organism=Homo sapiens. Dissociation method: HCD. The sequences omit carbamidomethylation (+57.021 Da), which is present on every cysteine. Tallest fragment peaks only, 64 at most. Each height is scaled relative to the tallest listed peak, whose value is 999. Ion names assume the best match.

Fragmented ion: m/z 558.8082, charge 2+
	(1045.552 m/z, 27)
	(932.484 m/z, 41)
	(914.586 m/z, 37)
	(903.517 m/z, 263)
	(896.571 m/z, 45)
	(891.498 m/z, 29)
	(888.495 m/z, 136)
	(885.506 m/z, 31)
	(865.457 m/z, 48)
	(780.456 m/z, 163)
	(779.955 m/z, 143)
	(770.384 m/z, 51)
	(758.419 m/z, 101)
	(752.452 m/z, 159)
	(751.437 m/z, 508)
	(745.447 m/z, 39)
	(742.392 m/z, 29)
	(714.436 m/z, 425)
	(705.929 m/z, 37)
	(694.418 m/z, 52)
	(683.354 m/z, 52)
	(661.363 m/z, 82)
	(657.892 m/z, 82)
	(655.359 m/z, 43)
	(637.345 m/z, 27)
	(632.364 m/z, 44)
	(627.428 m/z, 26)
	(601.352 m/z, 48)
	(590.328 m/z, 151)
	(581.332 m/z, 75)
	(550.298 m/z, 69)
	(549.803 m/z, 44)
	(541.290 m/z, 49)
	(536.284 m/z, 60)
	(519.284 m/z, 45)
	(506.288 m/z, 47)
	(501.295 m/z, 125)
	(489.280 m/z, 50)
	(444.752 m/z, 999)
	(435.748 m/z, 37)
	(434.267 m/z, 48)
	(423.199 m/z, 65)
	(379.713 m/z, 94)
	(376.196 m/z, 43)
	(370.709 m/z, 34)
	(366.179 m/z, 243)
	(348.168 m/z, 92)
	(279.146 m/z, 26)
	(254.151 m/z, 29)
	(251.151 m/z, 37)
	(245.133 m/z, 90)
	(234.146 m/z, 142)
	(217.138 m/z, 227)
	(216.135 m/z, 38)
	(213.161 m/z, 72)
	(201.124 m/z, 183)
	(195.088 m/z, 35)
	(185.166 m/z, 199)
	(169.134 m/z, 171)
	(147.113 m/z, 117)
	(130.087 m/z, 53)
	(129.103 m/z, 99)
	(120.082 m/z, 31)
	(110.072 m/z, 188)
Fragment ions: 147.113 y1, 234.146 y2, 434.267 y4, 581.332 y5, 694.418 y6, 751.437 y7, 888.495 y8, 444.752 y8++, 501.295 y9++, 366.179 b3, 423.199 b4, 536.284 b5, 683.354 b6, 770.384 b7, 129.103 y1-H2O, 130.087 y1-NH3, 216.135 y2-H2O, 435.748 y8-H2O++, 348.168 b3-H2O, 865.457 b8-H2O, 201.124 a2, 655.359 a6, 742.392 a7, 549.803 precursor-H2O++, 550.298 precursor-NH3++, 195.088 int(HG), 251.151 int(IH), 110.072 Imm-H, 120.082 Imm-F
Peptide: DIHGLFSLSK (0.99)
Mods: none; Monoisotopic mass: 1115.5975 Da; Precursor error: +3.9 ppm; Bond coverage: 9 of 9; Protein: Eukaryotic translation initiation factor 3 subunit A (EIF3A, Q14152); Organism: Homo sapiens